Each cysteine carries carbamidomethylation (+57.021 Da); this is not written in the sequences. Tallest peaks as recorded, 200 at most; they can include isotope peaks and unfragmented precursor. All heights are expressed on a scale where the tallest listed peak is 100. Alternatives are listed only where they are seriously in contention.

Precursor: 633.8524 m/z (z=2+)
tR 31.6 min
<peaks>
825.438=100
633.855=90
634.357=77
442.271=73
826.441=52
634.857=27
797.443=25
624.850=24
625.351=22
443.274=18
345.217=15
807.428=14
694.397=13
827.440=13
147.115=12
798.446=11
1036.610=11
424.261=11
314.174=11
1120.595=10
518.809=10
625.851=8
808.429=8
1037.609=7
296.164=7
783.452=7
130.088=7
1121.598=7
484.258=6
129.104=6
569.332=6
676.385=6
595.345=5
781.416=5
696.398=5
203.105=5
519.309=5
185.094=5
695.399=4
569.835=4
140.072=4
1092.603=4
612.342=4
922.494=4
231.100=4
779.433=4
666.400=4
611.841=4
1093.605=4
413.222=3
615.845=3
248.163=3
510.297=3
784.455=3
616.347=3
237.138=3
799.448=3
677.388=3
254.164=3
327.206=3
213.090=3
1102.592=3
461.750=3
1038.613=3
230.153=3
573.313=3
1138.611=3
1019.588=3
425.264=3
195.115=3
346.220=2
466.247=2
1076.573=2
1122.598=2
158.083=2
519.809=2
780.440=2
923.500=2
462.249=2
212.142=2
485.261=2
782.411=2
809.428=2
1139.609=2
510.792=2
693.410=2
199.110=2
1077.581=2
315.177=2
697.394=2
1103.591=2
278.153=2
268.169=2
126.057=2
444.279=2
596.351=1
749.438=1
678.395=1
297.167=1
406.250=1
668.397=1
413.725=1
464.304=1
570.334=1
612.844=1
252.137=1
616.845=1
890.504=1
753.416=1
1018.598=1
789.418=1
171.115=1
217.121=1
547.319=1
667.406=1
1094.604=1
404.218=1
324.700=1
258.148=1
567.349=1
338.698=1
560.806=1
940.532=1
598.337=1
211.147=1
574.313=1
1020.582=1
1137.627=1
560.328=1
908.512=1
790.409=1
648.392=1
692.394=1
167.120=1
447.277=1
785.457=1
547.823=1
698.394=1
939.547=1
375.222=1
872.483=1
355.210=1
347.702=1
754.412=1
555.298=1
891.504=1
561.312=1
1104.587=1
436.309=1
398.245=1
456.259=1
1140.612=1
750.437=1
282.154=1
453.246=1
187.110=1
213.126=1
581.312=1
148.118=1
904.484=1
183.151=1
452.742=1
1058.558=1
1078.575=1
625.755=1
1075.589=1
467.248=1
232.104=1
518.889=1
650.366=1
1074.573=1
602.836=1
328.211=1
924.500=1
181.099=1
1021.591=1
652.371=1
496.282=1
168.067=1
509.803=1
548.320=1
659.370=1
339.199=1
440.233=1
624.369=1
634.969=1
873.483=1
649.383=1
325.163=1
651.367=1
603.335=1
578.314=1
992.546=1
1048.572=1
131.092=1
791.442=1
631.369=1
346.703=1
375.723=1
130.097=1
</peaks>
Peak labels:
  147.12 y1 +K
  248.16 y2 +T
  345.22 y3 +P
  442.27 y4 +P
  573.31 y5 +M
  783.45 y7 +PL
  939.55 y8 +R
  1036.61 y9 +P
  518.81 y9²⁺
  569.33 y10²⁺ +T
  231.10 b2 +ET
  484.26 b4 +PR
  581.31 b5 +P
  694.40 b6 +L
  347.70 b6²⁺
  825.44 b7 +M
  413.22 b7²⁺
  922.49 b8 +P
  461.75 b8²⁺
  1120.60 b10 +PT
  560.81 b10²⁺
  129.10 y1-H2O
  130.09 y1-NH3
  230.15 y2-H2O
  327.21 y3-H2O
  424.26 y4-H2O
  555.30 y5-H2O
  278.15 y5-H2O²⁺
  1018.60 y9-H2O
  1019.59 y9-NH3
  509.80 y9-H2O²⁺
  510.30 y9-NH3²⁺
  560.33 y10-H2O²⁺
  213.09 b2-H2O
  466.25 b4-H2O
  282.15 b5-H2O²⁺
  676.39 b6-H2O
  338.70 b6-H2O²⁺
  807.43 b7-H2O
  404.22 b7-H2O²⁺
  904.48 b8-H2O
  452.74 b8-H2O²⁺
  1102.59 b10-H2O
  203.11 a2
  456.26 a4
  666.40 a6
  797.44 a7
  1092.60 a10
  624.85 parent-H2O²⁺
  633.86 parent²⁺
  167.12 int(PP-CO)
  171.12 int(TP-CO)
  181.10 int(TP-H2O)
  183.15 int(PL-CO)
  195.12 int(PP)
  199.11 int(TP)
  211.15 int(PL)
  254.16 int(PR)
  296.16 int(PPT)
  355.21 int(TPR)
  464.30 int(PRPL)
  595.35 int(PRPLM)
  131.09 y1-NH3 isotope
  148.12 y1 isotope
  232.10 b2 isotope
  297.17 int(PPT) isotope
  328.21 y3-H2O isotope
  339.20 b6-H2O²⁺ isotope
  346.22 y3 isotope
  413.73 b7²⁺ isotope
  425.26 y4-H2O isotope
  443.27 y4 isotope
  444.28 y4 2nd isotope
  453.25 b8-H2O²⁺ isotope
  462.25 b8²⁺ isotope
  467.25 b4-H2O isotope
  485.26 b4 isotope
  519.31 y9²⁺ isotope
  519.81 y9²⁺ 2nd isotope
  561.31 b10²⁺ isotope
  569.84 y10²⁺ isotope
  570.33 y10²⁺ 2nd isotope
  574.31 y5 isotope
  596.35 int(PRPLM) isotope
  625.35 parent-H2O²⁺ isotope
  625.85 parent-H2O²⁺ 2nd isotope
  634.36 parent²⁺ isotope
  634.86 parent²⁺ 2nd isotope
  667.41 a6 isotope
  677.39 b6-H2O isotope
  678.40 b6-H2O 2nd isotope
  695.40 b6 isotope
  784.46 y7 isotope
  785.46 y7 2nd isotope
  798.45 a7 isotope
  799.45 a7 2nd isotope
  808.43 b7-H2O isotope
  809.43 b7-H2O 2nd isotope
  826.44 b7 isotope
  827.44 b7 2nd isotope
  923.50 b8 isotope
  924.50 b8 2nd isotope
  1020.58 y9-NH3 isotope
  1021.59 y9-NH3 2nd isotope
  1037.61 y9 isotope
  1038.61 y9 2nd isotope
  1093.61 a10 isotope
  1094.60 a10 2nd isotope
  1103.59 b10-H2O isotope
  1104.59 b10-H2O 2nd isotope
  1121.60 b10 isotope
  1122.60 b10 2nd isotope
Sequences that fit:
#1 ETPRPLMPPTK [confident]
PTMs: none
Elemental formula: C56H95N15O16S
Precursor mass error: +7.9 ppm
Matched intensity: 88%
Bonds covered: 10 of 10
Protein match: Pleckstrin homology domain-containing family O member 2 (PLEKHO2, Q8TD55)
Precursor neutral mass: 1265.690 Da

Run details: The sample was prepared from Homo sapiens. Digestion enzyme: trypsin. Fragmentation was carried out by HCD.